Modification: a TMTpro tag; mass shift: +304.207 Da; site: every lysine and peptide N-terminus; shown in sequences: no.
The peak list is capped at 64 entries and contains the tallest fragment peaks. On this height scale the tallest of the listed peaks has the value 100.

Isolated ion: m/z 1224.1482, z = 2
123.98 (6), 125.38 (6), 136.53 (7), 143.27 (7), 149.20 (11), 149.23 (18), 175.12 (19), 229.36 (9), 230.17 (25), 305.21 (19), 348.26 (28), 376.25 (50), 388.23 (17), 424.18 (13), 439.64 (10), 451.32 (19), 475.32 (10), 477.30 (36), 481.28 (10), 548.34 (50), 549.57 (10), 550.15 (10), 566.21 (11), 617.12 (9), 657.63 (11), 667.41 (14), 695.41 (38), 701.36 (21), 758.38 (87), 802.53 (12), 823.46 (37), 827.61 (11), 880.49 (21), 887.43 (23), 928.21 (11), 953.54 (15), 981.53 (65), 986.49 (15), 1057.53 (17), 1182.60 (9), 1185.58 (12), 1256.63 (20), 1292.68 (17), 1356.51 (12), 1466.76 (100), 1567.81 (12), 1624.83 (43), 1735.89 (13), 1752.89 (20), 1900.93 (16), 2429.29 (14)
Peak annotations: y(1) +R = 175.12 | y(3) +NV = 388.23 | y(6) +PSE = 701.36 | y(7) +G = 758.38 | y(8) +E = 887.43 | y(9) +V = 986.49 | y(10) +A = 1057.53 | y(11) +Q = 1185.58 | y(12) +A = 1256.63 | y(14) +PL = 1466.76 | y(15) +T = 1567.81 | y(16) +G = 1624.83 | y(17) +Q = 1752.89 | b(1) +A = 376.25 | b(2) +T = 477.30 | b(3) +A = 548.34 | b(4) +F = 695.41 | b(5) +Q = 823.46 | b(6) +G = 880.49 | b(7) +T = 981.53 | a(1) = 348.26 | a(4) = 667.41 | a(7) = 953.54 | int. PLAQA = 481.28 | intact tag = 305.21
Top hit: ATAFQGTPLAQAVEGPSENVR 99%
Modifications: only the fixed ones
Formula: C100[13C]7H172N28[15N]2O35
Calculated mass: 2446.2777 Da
Explained intensity: 72%
Bonds covered: 16 of 20
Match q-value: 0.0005
Organism: Mus musculus
Peptide ends: one end was not made by the enzyme
Order not fixed by the main ion series: P8-L9, P16-E18, N19-V20

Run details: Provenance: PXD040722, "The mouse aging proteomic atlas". Sample source (organism): Mus musculus. Experimental condition: strain: C57BL/6J; genotype: wild type; mixed in run: ages 6, 15, 24 and 30 months. The proteins had been digested by trypsin. Instrument = Orbitrap Fusion Lumos.